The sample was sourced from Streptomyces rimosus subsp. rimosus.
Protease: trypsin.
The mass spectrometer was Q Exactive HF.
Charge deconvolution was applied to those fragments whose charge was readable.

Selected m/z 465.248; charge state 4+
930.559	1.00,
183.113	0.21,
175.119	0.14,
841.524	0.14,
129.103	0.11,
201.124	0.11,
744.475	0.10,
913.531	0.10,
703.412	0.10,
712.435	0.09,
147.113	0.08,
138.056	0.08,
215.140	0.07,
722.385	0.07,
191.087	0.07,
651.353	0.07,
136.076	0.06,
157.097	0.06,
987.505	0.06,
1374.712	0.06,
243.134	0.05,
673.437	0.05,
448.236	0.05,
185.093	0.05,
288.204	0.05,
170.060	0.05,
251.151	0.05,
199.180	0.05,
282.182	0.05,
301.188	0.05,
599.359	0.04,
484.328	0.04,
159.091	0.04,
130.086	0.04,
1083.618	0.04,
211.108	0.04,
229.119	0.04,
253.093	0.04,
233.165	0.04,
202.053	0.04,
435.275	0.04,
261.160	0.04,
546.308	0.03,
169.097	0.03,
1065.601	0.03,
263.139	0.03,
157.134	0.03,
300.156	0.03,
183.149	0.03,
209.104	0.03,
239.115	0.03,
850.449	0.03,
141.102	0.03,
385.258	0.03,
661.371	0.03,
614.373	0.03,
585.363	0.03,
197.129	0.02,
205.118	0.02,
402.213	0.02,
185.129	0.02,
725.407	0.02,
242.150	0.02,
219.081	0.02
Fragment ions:
mz,ion
175.119,y1 +R
288.204,y2 +L
435.275,y3 +F
651.353,y5 +TD
722.385,y6 +A
850.449,y7 +Q
987.505,y8 +H
1374.712,y11 +HLH
229.119,b2 +EV
211.108,b2-H2O
201.124,a2
Peptide: EVLAAHLHHQATDFLR
Confidence: high, 99%
Elemental formula: C83H128N26O23; Bonds covered: 9 of 15; Protein: CHAD domain protein (SRIMR7_16460, A0ABY3Z1B8); Residues: 58-73; Residues the ladder does not order: E1-V2, L3-A5, H6-H8, T12-D13